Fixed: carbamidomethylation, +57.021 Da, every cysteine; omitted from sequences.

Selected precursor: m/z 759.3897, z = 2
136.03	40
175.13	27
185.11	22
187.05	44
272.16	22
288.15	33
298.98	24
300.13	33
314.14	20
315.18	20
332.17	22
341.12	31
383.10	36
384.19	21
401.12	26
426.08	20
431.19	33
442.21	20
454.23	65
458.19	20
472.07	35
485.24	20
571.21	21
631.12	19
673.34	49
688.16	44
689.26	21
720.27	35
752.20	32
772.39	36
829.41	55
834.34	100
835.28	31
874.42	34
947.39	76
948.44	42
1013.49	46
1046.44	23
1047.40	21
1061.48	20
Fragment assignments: 332.17: y3 | 431.19: y4 | 720.27: y7 | 834.34: y8 | 947.39: y9 | 1046.44: y10 | 187.05: b2 | 300.13: b3 | 401.12: b4 | 472.07: b5 | 571.21: b6 | 314.14: y3-H2O | 315.18: y3-NH3 | 383.10: b4-H2O | 454.23: b5-H2O | 272.16: a3 | 835.28: y8 isotope | 948.44: y9 isotope
Interpretation: DAITAVINSSDVQGK
Certainty: 90%
Other contenders: none in contention
Mods: none; Elemental formula: C63H108N18O25; Explained intensity: 51%; Cleavages seen: 9 of 14; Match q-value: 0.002; Protein's organism: Trichodesmium erythraeum; Precursor neutral mass: 1516.765 Da; Cleavage: one end was not made by the enzyme; Order not fixed by the main ion series: D1-A2, S9-D11, Q13-K15

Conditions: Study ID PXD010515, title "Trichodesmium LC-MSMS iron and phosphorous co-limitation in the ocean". The sample was sourced from Trichodesmium erythraeum IMS101. The protease used was trypsin. The instrument used was Orbitrap Fusion. Fragment m/z values are accurate only to about 0.5.